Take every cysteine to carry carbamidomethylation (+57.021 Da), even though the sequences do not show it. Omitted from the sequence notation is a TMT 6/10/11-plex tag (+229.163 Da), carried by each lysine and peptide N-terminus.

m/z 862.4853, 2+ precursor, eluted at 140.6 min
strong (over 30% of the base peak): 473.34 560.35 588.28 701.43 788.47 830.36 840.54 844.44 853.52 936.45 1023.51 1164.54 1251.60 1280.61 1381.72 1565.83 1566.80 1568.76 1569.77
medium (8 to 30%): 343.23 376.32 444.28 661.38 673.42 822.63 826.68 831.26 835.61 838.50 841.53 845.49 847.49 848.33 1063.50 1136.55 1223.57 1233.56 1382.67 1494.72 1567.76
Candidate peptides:
#1 LTGSLSGW(+31.99)TSPK (prob. 85%)
#2 another sequence or form (prob. 15%)
Modified residues: dioxidation on W8; Calculated mass: 1722.9558 Da; Matched intensity: 59%; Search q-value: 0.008; Protein match: Aconitate hydratase, mitochondrial (Aco2, Q99KI0); Protein's organism: Mus musculus; Order not fixed by the main ion series: none
Fragment annotation: 343.23 = b1, 376.32 = y1, 444.28 = b2, 473.34 = y2 or a3, 560.35 = y3, 588.28 = b4, 661.38 = y4, 673.42 = a5, 701.43 = b5, 788.47 = b6, 845.49 = b7, 853.52 = parent-H2O++, 936.45 = y6, 1023.51 = y7, 1063.50 = b8, 1136.55 = y8, 1164.54 = b9, 1223.57 = y9, 1233.56 = b10-H2O, 1251.60 = b10, 1280.61 = y10, 1381.72 = y11, 1382.67 = y11 iso1

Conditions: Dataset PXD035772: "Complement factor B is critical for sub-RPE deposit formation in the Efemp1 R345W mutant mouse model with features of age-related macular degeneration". The sample was taken from Mus musculus. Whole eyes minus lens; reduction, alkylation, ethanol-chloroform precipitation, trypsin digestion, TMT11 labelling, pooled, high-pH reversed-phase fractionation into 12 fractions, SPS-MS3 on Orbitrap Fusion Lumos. Proteolytic enzyme: trypsin. Acquired on Orbitrap Fusion Lumos with CID. The fragment scans are low resolution (about ±0.5 m/z).